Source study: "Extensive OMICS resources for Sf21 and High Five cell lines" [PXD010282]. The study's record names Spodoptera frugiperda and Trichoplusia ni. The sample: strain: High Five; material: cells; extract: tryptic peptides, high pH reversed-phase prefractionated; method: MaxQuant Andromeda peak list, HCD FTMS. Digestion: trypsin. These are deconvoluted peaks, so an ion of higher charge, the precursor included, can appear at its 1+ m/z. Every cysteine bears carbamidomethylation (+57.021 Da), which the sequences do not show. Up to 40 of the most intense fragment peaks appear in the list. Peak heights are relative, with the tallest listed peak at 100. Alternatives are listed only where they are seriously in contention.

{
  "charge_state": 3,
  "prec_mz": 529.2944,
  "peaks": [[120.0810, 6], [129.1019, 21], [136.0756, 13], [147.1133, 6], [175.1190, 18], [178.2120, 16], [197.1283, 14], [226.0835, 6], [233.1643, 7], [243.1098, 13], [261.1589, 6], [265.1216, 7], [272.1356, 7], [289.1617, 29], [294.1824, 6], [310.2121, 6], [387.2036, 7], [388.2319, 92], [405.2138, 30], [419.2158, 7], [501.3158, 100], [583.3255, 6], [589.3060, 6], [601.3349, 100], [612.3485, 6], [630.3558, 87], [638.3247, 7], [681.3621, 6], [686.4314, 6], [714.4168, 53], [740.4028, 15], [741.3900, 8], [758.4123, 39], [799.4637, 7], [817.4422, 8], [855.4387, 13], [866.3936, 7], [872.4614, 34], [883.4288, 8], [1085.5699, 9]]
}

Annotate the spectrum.
501.3158 -> y4 | 601.3349 -> b5 | 388.2319 -> y3 | 630.3558 -> y5 | 714.4168 -> b6 | 758.4123 -> y6 | 872.4614 -> y7 | 405.2138 -> b3 | 289.1617 -> y2 | 175.1190 -> y1 | 740.4028 -> y6-H2O | 197.1283 -> internal PV | 855.4387 -> y7-NH3 | 243.1098 -> internal NQ | 1085.5699 -> b9 | 741.3900 -> y6-NH3 | 272.1356 -> y2-NH3 | 387.2036 -> b3-H2O | 612.3485 -> y5-H2O | 681.3621 -> internal PVINQE | 583.3255 -> b5-H2O | 120.0810 -> imm F | 310.2121 -> internal PVI

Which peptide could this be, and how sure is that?
KFEPVINQEIVNR, confident, 99%

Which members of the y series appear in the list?
y1, y2, y3, y4, y5, y6 and y7.

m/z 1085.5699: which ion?
At m/z 1085.5699 the ion is b9, which denotes the first 9 residues (KFEPVINQE), charge 1+.